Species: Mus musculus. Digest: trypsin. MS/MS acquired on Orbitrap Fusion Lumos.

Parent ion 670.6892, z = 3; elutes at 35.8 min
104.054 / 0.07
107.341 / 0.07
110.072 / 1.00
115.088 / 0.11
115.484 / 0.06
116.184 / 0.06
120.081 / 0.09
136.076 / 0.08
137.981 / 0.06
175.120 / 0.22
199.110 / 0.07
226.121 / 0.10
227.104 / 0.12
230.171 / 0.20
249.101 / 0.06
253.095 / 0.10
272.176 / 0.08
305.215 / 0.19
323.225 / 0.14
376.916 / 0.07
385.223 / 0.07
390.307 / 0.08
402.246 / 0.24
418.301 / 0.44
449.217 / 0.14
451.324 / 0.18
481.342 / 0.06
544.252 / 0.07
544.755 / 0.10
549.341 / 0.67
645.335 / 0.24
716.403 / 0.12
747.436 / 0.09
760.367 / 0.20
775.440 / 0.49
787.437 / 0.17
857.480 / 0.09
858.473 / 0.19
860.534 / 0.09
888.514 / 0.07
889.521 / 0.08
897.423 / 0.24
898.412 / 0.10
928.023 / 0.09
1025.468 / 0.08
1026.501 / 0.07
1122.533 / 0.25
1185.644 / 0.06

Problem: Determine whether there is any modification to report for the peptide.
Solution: Yes, the following: a TMTpro tag on the N-terminus.

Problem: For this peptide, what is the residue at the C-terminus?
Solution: Arginine (R)

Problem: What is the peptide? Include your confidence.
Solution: (tmtpro)-LMPELPQHDQDNLR [high]

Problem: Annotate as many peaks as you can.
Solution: 104.054 is imm(M); 110.072 is imm(H); 175.120 is y1; 199.110 is int. PE-28; 226.121 is int. PQ; 227.104 is int. PE; 253.095 is int. HD; 305.215 is cleaved tag; 385.223 is y3-17; 390.307 is a1; 402.246 is y3; 418.301 is b1; 449.217 is y7^2; 549.341 is b2; 645.335 is y5; 760.367 is y6; 775.440 is b4; 860.534 is a5; 888.514 is b5; 889.521 is b5 13C; 897.423 is y7; 1122.533 is y9

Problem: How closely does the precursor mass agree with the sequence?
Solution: Using the theoretical m/z of 670.6848, one obtains an error of +6.6 ppm.

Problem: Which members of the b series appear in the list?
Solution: b1, b2, b4 and b5.

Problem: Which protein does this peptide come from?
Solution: E3 ubiquitin-protein ligase listerin (Ltn1, Q6A009), residues 1409 to 1422.